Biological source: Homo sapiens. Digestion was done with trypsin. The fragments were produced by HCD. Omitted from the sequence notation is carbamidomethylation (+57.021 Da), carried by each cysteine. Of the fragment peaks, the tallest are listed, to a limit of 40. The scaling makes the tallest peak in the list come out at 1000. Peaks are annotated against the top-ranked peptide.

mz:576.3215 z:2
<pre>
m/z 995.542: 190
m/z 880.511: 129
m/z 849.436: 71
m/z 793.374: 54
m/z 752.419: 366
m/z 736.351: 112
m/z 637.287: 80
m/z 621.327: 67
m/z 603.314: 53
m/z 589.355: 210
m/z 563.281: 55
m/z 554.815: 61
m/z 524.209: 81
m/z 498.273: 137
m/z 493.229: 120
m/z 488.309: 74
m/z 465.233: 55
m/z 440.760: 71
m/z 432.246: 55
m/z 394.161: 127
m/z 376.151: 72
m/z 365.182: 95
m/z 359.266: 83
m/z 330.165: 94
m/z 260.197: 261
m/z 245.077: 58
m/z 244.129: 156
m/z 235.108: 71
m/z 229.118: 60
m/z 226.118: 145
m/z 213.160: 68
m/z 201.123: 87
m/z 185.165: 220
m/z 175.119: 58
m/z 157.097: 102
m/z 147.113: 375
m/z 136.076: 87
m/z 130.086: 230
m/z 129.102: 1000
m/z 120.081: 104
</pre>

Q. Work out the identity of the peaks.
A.
129.10 → a1
147.11 → y1
752.42 → y6
260.20 → y2
130.09 → y1-NH3
185.17 → VL-CO internal
589.36 → y5
995.54 → y8
244.13 → a2
498.27 → y8++
880.51 → y7
394.16 → YTE internal
493.23 → YTEV internal
157.10 → b1
330.17 → TEV internal
201.12 → EV-CO internal
136.08 → Imm-Y
359.27 → y3
488.31 → y4
376.15 → YTE-H2O internal
440.76 → y7++
213.16 → VL internal
229.12 → EV internal
432.25 → y7-NH3++
563.28 → b4
793.37 → b6

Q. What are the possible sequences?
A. {"(carb)-IDKYTEVLK": "99%"}

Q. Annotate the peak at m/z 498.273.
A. Peak m/z 498.273 -> y8++: the last 8 residues (DKYTEVLK), charge 2+.

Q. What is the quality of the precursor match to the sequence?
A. Computed m/z 576.3190, giving +4.4 ppm error.